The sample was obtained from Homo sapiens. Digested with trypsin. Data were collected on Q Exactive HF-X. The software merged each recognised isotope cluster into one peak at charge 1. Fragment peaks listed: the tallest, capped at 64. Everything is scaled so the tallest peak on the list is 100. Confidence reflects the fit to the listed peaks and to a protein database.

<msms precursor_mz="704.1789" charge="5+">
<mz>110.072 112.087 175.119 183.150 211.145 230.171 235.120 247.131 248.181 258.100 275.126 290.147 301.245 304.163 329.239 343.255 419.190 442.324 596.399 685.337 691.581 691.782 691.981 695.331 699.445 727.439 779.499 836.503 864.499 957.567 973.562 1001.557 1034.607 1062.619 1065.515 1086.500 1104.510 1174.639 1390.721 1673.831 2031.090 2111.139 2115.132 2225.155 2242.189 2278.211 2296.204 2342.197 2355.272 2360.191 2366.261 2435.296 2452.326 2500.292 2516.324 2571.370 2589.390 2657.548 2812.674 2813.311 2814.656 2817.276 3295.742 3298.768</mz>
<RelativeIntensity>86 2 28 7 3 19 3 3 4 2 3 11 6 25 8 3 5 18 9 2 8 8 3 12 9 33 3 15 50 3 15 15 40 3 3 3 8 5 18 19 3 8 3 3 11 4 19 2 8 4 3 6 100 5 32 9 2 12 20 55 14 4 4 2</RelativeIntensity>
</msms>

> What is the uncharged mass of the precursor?
Multiplying (m/z − 1.00728) by 5 gives a neutral mass of 3515.858 Da.

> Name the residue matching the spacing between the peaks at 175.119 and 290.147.
Observed 115.028, residue mass 115.027, matched to aspartate (D).

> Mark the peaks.
mz,ion
110.07,imm. H
112.09,imm. R-17
175.12,y1
183.15,int LP-28
211.15,int LP
230.17,intact tag
235.12,int HP
247.13,int HH-28
275.13,int HH
290.15,y2
301.25,a1
329.24,b1
419.19,y3
442.32,b2
596.40,b4
699.45,a5
727.44,b5
836.50,a6
864.50,b6
973.56,a7
1001.56,b7
1174.64,y8
1390.72,y10
1673.83,y13
2031.09,y14
2242.19,y16-64
2355.27,y17-64
2452.33,y18-64
2516.32,y18
2589.39,y19-64

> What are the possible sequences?
[TMT6plex]-VLPGMHHPIQM[Oxidation]K[TMT6plex]PADSEK[TMT6plex]NNAVEDR
Match confidence: 99%

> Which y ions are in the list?
y1, y2, y3, y8, y10, y13, y14 and y18.

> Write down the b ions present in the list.
b1, b2, b4, b5, b6 and b7.

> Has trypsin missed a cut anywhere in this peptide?
Yes; the enzyme missed 1, after K18.

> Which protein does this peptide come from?
CUGBP Elav-like family member 1 (CELF1, Q92879), residues 84 to 108.